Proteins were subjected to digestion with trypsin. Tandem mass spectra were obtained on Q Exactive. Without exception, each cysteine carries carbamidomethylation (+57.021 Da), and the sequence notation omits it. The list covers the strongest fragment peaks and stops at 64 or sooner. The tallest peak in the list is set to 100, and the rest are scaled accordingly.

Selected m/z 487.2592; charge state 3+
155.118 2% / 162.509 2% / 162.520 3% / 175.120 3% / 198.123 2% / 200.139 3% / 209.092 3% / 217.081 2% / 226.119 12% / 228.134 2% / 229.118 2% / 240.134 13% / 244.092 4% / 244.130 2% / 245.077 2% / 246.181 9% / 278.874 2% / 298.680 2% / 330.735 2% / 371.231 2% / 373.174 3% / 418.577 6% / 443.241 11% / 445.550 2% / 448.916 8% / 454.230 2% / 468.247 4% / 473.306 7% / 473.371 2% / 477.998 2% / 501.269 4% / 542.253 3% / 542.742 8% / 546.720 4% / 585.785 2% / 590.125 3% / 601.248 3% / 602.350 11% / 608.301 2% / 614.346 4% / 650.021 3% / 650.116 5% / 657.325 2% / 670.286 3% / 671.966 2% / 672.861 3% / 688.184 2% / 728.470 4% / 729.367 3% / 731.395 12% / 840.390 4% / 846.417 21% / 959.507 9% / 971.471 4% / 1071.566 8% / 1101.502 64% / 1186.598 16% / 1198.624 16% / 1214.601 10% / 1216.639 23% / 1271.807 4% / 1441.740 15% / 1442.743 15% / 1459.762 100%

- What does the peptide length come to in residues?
  It has 12 residues.

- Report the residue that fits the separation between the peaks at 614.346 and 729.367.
  Between the peaks lies a gap of 115.021, matching aspartate (D), for which the residue mass is 115.027.

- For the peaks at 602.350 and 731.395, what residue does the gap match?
  Spacing 129.045 -> glutamate (E), residue mass 129.043.

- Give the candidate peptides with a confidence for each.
  DKEKLDEENIVK
Conf.: confident
Alternatives: n/a

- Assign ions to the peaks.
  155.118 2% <?> / 162.509 2% <?> / 162.520 3% <?> / 175.120 3% <?> / 198.123 2% <?> / 200.139 3% <int(NI-CO)> / 209.092 3% <?> / 217.081 2% <int(DE-CO)> / 226.119 12% <b(2)-H2O+> / 228.134 2% <int(NI)> / 229.118 2% <int(LD)> / 240.134 13% <?> / 244.092 4% <int(EN)> / 244.130 2% <b(2)+> / 245.077 2% <int(DE)> / 246.181 9% <y(2)+> / 278.874 2% <?> / 298.680 2% <b(5)-H2O++> / 330.735 2% <?> / 371.231 2% <int(EKL)> / 373.174 3% <b(3)+> / 418.577 6% <?> / 443.241 11% <?> / 445.550 2% <?> / 448.916 8% <y(11)+++> / 454.230 2% <?> / 468.247 4% <?> / 473.306 7% <y(4)+> / 473.371 2% <?> / 477.998 2% <?> / 501.269 4% <b(4)+> / 542.253 3% <b(9)-H2O++> / 542.742 8% <b(9)-NH3++> / 546.720 4% <?> / 585.785 2% <?> / 590.125 3% <?> / 601.248 3% <?> / 602.350 11% <y(5)+> / 608.301 2% <?> / 614.346 4% <b(5)+> / 650.021 3% <?> / 650.116 5% <?> / 657.325 2% <b(11)++> / 670.286 3% <?> / 671.966 2% <?> / 672.861 3% <y(11)++> / 688.184 2% <?> / 728.470 4% <?> / 729.367 3% <b(6)+> / 731.395 12% <y(6)+> / 840.390 4% <?> / 846.417 21% <y(7)+> / 959.507 9% <y(8)+> / 971.471 4% <?> / 1071.566 8% <?> / 1101.502 64% <b(9)+> / 1186.598 16% <a(10)+> / 1198.624 16% <y(10)-H2O+> / 1214.601 10% <b(10)+> / 1216.639 23% <y(10)+> / 1271.807 4% <?> / 1441.740 15% <?> / 1442.743 15% <?> / 1459.762 100% <precursor+>